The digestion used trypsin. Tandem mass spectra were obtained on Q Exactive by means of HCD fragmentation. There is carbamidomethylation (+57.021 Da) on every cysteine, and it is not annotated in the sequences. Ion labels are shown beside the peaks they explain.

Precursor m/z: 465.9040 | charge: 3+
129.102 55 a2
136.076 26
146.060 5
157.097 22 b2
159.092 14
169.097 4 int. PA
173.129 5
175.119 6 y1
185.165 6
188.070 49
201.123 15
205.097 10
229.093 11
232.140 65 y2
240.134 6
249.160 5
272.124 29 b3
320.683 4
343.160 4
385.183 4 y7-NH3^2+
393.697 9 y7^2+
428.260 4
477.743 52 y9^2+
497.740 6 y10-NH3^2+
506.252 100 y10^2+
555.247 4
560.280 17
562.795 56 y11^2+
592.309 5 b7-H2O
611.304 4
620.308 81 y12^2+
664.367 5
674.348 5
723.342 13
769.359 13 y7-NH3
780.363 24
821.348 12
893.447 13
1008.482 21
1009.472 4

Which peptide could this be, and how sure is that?
1) GVDLGPAPERGDGR (confidence 0.99)

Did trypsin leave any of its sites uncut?
1 altogether: after R10.

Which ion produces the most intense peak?
Peak m/z 506.252 -> y10^2+: the last 10 residues (GPAPERGDGR), charge 2+.